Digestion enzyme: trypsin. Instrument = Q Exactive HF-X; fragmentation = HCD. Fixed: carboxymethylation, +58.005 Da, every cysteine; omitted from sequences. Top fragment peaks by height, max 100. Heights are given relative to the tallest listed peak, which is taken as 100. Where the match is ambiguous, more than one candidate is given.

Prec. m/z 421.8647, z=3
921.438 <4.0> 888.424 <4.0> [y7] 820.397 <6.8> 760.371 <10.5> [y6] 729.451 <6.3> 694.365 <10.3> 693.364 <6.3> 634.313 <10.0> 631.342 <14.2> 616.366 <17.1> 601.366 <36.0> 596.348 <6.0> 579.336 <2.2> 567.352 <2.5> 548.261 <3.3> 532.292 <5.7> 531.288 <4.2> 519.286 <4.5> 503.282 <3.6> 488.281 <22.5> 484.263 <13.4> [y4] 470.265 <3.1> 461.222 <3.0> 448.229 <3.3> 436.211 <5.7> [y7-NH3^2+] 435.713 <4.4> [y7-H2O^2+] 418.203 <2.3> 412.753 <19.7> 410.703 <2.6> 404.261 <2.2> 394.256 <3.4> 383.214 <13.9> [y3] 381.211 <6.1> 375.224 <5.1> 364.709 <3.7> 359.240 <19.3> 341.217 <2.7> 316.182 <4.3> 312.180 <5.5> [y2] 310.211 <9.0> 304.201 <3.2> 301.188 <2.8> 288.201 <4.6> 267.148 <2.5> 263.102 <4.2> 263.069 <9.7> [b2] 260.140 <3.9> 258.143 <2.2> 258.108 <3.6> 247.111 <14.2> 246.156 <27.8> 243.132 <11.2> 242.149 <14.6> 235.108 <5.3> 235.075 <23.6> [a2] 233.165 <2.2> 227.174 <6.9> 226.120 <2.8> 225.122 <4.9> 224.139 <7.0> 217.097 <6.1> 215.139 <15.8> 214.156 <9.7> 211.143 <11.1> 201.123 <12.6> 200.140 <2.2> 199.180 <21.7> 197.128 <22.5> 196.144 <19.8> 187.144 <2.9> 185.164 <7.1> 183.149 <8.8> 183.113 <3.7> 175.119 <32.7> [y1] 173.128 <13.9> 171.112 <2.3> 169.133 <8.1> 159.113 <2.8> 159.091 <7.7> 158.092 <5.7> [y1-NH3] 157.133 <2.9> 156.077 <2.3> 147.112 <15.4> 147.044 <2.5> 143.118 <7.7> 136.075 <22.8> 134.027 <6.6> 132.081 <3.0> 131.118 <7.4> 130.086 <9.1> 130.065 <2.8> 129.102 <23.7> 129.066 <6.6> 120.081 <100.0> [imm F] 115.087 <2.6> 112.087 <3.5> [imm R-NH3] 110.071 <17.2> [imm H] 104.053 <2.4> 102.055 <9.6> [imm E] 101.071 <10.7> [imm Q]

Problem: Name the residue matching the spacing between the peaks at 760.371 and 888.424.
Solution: The peaks are 128.053 apart, matching glutamine (Q) with residue mass 128.059.

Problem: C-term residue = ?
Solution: R, that is, arginine.

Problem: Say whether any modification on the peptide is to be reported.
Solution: No, nothing to report.

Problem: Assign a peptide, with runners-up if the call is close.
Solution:
1. TCIQEFTAHR - secure, 99%

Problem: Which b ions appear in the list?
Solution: b2.